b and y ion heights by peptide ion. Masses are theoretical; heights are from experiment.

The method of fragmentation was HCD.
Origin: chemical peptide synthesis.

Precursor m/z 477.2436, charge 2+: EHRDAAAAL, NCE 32
822.385	0.470 "b8"
751.348	1.000 "b7"
687.378	0.090 "y7"
680.311	0.570 "b6"
609.274	0.130 "b5"
538.237	0.060 "b4"
423.210	0.050 "b3"
411.696	0.200 "b8 2+"
376.178	0.770 "b7 2+"
340.659	0.630 "b6 2+"
305.141	0.170 "b5 2+"
274.176	0.010 "y3"
269.622	0.020 "b4 2+"
267.109	0.040 "b2"
203.139	0.460 "y2"
132.102	0.600 "y1"

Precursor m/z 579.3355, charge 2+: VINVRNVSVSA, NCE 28
1068.616	0.020 "b10"
1058.595	0.020 "y10"
981.584	0.660 "b9"
945.511	0.340 "y9"
882.516	0.350 "b8"
831.468	0.040 "y8"
795.484	0.190 "b7"
732.400	0.060 "y7"
696.415	0.040 "b6"
582.372	0.030 "b5"
534.812	0.120 "b10 2+"
491.296	0.050 "b9 2+"
441.761	0.150 "b8 2+"
398.245	0.050 "b7 2+"
363.187	0.030 "y4"
348.711	0.010 "b6 2+"
327.203	0.080 "b3"
276.155	0.090 "y3"
213.160	0.220 "b2"
177.087	1.000 "y2"

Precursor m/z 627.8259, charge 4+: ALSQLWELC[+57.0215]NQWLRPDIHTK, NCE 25
1055.039	0.150 "y16 2+"
998.497	0.310 "y15 2+"
905.457	0.580 "y14 2+"
840.936	0.610 "y13 2+"
828.425	0.250 "b7"
784.394	1.000 "y12 2+"
775.392	0.180 "y18 3+"
710.383	0.040 "y6"
704.378	0.560 "y11 2+"
703.695	0.070 "y16 3+"
699.382	0.160 "b6"
666.000	0.190 "y15 3+"
647.357	0.130 "y10 2+"
603.974	0.030 "y14 3+"
583.327	0.300 "y9 2+"
560.959	0.210 "y13 3+"
523.265	0.170 "y12 3+"
513.303	0.140 "b5"
498.303	0.090 "y4"
490.288	0.120 "y8 2+"
433.746	0.030 "y7 2+"
400.219	0.040 "b4"
185.128	0.180 "b2"
147.113	0.030 "y1"